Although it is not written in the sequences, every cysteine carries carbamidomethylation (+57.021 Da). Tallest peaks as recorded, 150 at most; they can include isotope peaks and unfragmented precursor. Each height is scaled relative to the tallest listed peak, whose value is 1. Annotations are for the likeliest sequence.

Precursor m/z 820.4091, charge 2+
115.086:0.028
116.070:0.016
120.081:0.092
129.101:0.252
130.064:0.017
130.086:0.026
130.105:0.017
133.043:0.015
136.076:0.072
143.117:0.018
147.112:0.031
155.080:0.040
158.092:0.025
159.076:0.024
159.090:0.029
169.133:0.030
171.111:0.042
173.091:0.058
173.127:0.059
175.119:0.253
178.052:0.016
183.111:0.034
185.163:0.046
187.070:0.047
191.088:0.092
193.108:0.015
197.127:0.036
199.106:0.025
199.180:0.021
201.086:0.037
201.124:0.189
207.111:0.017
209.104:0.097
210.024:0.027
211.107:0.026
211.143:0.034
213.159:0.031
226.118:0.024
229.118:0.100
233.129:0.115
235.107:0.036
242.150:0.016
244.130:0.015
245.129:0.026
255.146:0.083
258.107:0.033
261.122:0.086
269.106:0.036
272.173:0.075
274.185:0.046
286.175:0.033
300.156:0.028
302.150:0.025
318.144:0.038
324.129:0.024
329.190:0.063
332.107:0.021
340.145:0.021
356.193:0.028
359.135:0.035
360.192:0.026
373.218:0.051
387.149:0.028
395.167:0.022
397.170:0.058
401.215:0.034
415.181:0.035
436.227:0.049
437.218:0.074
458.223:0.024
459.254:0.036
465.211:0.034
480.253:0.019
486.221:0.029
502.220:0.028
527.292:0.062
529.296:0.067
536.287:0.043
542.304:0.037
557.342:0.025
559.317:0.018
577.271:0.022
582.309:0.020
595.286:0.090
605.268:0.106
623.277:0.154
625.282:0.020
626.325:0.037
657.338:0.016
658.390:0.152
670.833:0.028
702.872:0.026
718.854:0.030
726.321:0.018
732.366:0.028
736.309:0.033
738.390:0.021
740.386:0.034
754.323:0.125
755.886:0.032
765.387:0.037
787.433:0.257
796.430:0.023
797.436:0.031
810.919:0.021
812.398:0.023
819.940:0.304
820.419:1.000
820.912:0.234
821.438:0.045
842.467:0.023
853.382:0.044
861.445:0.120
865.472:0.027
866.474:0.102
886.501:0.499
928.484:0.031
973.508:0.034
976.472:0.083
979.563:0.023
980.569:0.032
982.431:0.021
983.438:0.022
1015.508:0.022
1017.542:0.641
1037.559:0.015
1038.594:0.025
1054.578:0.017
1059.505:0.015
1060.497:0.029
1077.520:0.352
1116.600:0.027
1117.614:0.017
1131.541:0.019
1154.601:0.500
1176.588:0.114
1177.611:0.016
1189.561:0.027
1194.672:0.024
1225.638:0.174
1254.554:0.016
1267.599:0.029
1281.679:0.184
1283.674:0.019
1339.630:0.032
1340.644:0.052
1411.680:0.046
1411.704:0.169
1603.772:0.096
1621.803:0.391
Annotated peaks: 175.12 is y1 | 272.17 is y2 | 373.22 is y3 | 557.34 is y5 | 658.39 is y6 | 787.43 is y7 | 886.50 is y8 | 1017.54 is y9 | 1154.60 is y10 | 1225.64 is y11 | 670.83 is y12(2+) | 1411.70 is y13 | 755.89 is y14(2+) | 229.12 is b2 | 300.16 is b3 | 415.18 is b4 | 486.22 is b5 | 623.28 is b6 | 754.32 is b7 | 853.38 is b8 | 982.43 is b9 | 1267.60 is b12 | 158.09 is y1-NH3 | 255.15 is y2-NH3 | 356.19 is y3-NH3 | 211.11 is b2-H2O | 397.17 is b4-H2O | 605.27 is b6-H2O | 736.31 is b7-H2O | 201.12 is a2 | 458.22 is a5 | 595.29 is a6 | 726.32 is a7 | 143.12 is VA-CO internal | 155.08 is TA-H2O internal | 159.08 is AD-CO internal | 171.11 is VA internal | 173.09 is TA internal | 187.07 is AD internal | 199.11 is TP internal | 209.10 is AH internal | 258.11 is ADA internal | 269.11 is HM internal | 286.18 is TAL internal | 324.13 is DAH internal | 340.15 is AHM internal | 395.17 is ADAH internal | 983.44 is b9 M+1
ID: EVADAHMVETALTPR (prob. 0.99)
Chemical formula: C69H114N20O24S
Theoretical neutral mass: 1638.8036 Da
Error: +0.1 ppm
Explained intensity: 43%
Bond coverage: 13 of 14

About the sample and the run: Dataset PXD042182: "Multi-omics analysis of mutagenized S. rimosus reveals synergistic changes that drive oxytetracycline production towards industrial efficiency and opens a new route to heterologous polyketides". Biological source: Streptomyces rimosus subsp. rimosus. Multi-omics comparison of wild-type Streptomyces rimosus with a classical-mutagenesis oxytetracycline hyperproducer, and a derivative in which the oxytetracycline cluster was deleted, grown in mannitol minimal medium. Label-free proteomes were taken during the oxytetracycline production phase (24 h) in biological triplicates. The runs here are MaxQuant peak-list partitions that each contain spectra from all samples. Sample conditions: material: cells. The digesting enzyme was trypsin. Instrument used: Q Exactive HF. These are deconvoluted peaks, so an ion of higher charge, the precursor included, can appear at its 1+ m/z.